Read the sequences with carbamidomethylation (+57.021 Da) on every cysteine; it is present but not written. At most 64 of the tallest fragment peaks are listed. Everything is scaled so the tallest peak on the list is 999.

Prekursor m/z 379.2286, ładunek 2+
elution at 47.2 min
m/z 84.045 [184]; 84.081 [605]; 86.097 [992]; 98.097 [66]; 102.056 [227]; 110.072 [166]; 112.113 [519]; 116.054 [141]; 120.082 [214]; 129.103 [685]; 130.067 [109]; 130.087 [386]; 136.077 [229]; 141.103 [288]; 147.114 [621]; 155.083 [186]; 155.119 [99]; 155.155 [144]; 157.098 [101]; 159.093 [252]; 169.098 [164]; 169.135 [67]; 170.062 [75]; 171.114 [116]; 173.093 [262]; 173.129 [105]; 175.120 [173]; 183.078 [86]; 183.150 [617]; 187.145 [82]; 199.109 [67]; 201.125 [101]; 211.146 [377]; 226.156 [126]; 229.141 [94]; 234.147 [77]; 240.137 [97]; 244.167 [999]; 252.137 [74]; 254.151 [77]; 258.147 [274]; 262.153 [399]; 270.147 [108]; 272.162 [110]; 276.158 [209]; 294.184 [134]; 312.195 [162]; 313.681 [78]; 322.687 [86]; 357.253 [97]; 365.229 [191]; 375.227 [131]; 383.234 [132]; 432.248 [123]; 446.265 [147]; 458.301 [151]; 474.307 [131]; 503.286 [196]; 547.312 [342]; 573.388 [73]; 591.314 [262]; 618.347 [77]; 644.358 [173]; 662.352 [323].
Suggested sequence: (+26)-IATAVEK
ID confidence: strong, 90%
Modifications: an acetaldehyde adduct on the N-terminus
Calculated mass: 756.4382 Da
Precursor error: +5.9 ppm
Share of listed intensity explained: 50%
Cleavages seen: 6 of 6
Order not fixed by the main ion series: none
Labelled peaks: 147.114: y1 +K; 276.158: y2 +E; 375.227: y3 +V; 446.265: y4 +A; 547.312: y5 +T; 618.347: y6 +A; 211.146: b2 +(+26)-IA; 312.195: b3 +T; 383.234: b4 +A; 129.103: y1-H2O; 130.087: y1-NH3; 258.147: y2-H2O; 294.184: b3-H2O; 112.113: a1; 183.150: a2; 254.151: TAV-H2O internal; 272.162: TAV internal; 84.045: imm(E-H2O); 84.081: imm(K-NH3); 86.097: imm(L/I); 102.056: imm(E)

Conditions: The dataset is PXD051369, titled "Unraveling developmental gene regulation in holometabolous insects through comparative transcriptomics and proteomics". Sample species: Bombyx mori. Sample details: material: whole animal; time: egg, freshly laid (white); stage: egg. Protein cleavage by trypsin. MS instrument: Orbitrap Exploris 480 | fragmentation: HCD.